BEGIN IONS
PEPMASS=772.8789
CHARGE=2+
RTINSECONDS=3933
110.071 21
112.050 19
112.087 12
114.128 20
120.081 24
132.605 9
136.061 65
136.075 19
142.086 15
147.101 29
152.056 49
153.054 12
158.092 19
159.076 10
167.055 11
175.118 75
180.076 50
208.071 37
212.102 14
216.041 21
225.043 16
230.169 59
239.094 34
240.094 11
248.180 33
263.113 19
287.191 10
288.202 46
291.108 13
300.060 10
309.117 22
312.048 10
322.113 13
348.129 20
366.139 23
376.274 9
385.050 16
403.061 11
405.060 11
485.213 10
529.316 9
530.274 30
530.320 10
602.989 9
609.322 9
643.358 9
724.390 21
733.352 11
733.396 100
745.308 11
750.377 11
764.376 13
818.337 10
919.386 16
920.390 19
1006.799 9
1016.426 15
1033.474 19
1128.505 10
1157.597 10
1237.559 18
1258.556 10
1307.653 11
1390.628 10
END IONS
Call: [+229.1629]-GQDIEY[+79.9663]IEIR (secure, 99%)
Modified residues: a TMT 6/10/11-plex tag on the N-terminus and phosphorylation on Y6; Precursor error: -3.5 ppm; Intensity explained: 26%; Bond coverage: 7 of 9; Protein: DNA repair protein RAD50 (RAD50, Q92878); Position in protein: 1157-1166; Order not shown by the fragments: Q2-D3, E5-Y6
Fragment annotation: 112.087 [imm R-NH3]; 136.075 [imm Y]; 158.092 [y1-NH3]; 175.118 [y1]; 216.041 [imm Y(ph)]; 230.169 [whole tag]; 287.191 [b1]; 288.202 [y2]; 530.274 [b3]; 530.320 [y4]; 643.358 [b4]; 764.376 [precursor-NH3^2]; 1128.505 [b7]; 1258.556 [y9]

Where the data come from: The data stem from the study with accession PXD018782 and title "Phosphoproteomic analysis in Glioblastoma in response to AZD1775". The sample material stems from Homo sapiens. Sample conditions: strain: patient-derived xenograft line GBM12; material: glioblastoma xenograft tumour tissue; health: glioblastoma; method: TMT5plex labelling. The proteins had been digested by trypsin. Fragmented by HCD.